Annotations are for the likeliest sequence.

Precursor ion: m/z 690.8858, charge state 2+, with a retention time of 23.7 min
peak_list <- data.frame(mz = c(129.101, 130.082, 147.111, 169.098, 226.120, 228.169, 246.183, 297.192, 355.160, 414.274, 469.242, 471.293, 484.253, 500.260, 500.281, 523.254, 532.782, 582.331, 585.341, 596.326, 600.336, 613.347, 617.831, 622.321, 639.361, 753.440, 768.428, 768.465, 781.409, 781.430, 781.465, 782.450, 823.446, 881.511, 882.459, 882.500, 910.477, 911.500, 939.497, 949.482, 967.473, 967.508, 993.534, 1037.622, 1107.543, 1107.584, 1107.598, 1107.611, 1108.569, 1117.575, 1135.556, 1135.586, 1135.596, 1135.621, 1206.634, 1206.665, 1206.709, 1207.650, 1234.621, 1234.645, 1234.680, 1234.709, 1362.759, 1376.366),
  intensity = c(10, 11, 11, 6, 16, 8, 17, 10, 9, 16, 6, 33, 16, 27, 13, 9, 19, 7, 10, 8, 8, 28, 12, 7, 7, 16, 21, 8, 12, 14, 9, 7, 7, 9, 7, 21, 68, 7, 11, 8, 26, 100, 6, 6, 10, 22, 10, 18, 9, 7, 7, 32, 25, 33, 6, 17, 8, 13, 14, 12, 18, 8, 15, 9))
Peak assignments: {"y1 +K": 147.111, "y2 +V": 246.183, "y4 +PA": 414.274, "y5 +G": 471.293, "y6 +E": 600.336, "y8 +PA": 768.428, "y9 +L": 881.511, "y10 +R": 1037.622, "b5": 500.260, "b6 +L": 613.347, "b8 +PA": 781.430, "b9 +E": 910.477, "b10 +G": 967.508, "b10++": 484.253, "b11++ +P": 532.782, "b12 +A": 1135.586, "b13 +V": 1234.645, "b13++": 617.831, "y1-H2O": 129.101, "y2-H2O": 228.169, "y6-H2O": 582.331, "b6-NH3": 596.326, "b10-H2O": 949.482, "b12-H2O": 1117.575, "a8": 753.440, "a10": 939.497, "a12": 1107.598, "a13": 1206.665, "int PA": 169.098, "int GPA": 226.120, "int PAEG": 355.160, "int PAEGPA": 523.254}
Peptide: SGAQRLPAEGPAVK
Chance of being right: 99%
Modifications: none | Chemical formula: C59H101N19O19 | Error: +3.6 ppm | Explained intensity: 60% | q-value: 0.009 | From protein: DNA-binding protein HupB (hupB, P9WMK7) | Location: 92-105 | Termini: one end was not made by the enzyme

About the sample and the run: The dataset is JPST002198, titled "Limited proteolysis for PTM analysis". Digestion was done with trypsin. MS instrument: TripleTOF 5600.